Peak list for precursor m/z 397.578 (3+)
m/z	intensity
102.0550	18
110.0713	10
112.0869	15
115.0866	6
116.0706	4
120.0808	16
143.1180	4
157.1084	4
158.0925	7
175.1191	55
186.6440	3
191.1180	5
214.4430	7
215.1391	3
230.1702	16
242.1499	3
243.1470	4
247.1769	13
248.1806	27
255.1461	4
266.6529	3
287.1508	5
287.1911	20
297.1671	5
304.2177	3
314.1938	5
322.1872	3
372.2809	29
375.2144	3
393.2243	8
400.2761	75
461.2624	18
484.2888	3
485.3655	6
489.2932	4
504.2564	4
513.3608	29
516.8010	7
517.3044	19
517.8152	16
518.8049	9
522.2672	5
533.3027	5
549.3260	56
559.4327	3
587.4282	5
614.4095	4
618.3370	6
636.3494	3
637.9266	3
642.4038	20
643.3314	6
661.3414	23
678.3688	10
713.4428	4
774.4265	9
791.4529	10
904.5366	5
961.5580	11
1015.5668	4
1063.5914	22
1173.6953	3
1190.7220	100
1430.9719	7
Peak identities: {"175.1191": "y1 +R", "549.3260": "y4 +AFR", "678.3688": "y5 +E", "791.4529": "y6 +I", "904.5366": "y7 +I", "287.1911": "b1 +(+229.16)-G", "400.2761": "b2 +I", "513.3608": "b3 +I", "642.4038": "b4 +E", "713.4428": "b5 +A", "157.1084": "y1-18", "158.0925": "y1-17", "314.1938": "y2-17", "461.2624": "y3-17", "266.6529": "y4-17(2+)", "661.3414": "y5-17", "774.4265": "y6-17", "372.2809": "a2", "485.3655": "a3", "614.4095": "a4", "1190.7220": "parent", "375.2144": "internal AFR", "504.2564": "internal EAFR", "102.0550": "immonium E", "112.0869": "immonium R-17", "120.0808": "immonium F", "230.1702": "tag ion"}
Putative peptide: (+229.16)-GIIEAFRR
Certainty: confident
PTMs: a TMT 6/10/11-plex tag on the N-terminus | Elemental formula: C51[13C]4H92N15[15N]O13 | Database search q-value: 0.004 | Protein match: Cornulin (CRNN, Q9UBG3) | Position in protein: 10-17 | Precursor neutral mass: 1189.712 Da | Order taken from the database: F6-R7

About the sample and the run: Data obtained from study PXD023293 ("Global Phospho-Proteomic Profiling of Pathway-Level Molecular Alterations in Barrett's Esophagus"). In terms of species, the sample is from Homo sapiens. Conditions of this sample: material: esophageal biopsy; multiplexed: Barrett's esophagus, paired adjacent normal and non-Barrett's control biopsies. For digestion, trypsin was used. Mass spectrometer: Q Exactive HF-X. Fragment peaks have been charge-reduced to 1+ wherever their charge could be determined.